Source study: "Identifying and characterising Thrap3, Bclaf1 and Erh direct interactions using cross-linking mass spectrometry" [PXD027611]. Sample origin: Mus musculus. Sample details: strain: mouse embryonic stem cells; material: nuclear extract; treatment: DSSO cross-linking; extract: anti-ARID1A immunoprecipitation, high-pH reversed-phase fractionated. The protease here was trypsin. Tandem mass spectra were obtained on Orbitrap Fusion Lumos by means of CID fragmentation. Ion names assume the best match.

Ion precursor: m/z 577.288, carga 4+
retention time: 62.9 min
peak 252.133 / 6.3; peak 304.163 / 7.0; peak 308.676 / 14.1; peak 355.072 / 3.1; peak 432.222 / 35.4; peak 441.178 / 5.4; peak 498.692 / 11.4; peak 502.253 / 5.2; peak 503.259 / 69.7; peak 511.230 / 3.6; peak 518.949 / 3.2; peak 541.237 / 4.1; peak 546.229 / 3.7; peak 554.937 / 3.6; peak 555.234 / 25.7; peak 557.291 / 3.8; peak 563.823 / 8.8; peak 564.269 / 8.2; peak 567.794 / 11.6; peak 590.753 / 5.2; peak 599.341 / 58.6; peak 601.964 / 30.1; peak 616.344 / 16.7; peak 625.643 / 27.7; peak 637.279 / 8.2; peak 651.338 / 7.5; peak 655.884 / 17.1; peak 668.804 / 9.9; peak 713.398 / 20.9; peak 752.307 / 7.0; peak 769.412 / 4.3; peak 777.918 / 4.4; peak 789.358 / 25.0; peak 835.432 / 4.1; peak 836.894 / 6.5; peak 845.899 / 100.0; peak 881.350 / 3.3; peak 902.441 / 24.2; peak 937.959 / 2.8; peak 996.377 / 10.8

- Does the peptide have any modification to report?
  Nope.

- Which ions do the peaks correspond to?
  304.163  y2 +ER
432.222  y3 +Q
503.259  y4 +A
252.133  y4 2+
616.344  y5 +L
308.676  y5 2+
563.823  y10 2+
599.341  y11 2+ +A
655.884  y12 2+ +L
713.398  y13 2+ +D
777.918  y14 2+ +E
518.949  y14 3+
835.432  y15 2+ +D
557.291  y15 3+
637.279  b5
752.307  b6 +D
881.350  b7 +E
441.178  b7 2+
996.377  b8 +D
498.692  b8 2+
555.234  b9 2+ +L
590.753  b10 2+ +A
668.804  b11 2+ +R
789.358  b14 2+ +PSG
845.899  b15 2+ +L
564.269  b15 3+
902.441  b16 2+ +L
601.964  b16 3+
937.959  b17 2+ +A
625.643  b17 3+
546.229  b9-H2O 2+
836.894  b15-H2O 2+

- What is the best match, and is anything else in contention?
  RMDSFDEDLARPSGLLAQER
Posterior probability: 0.99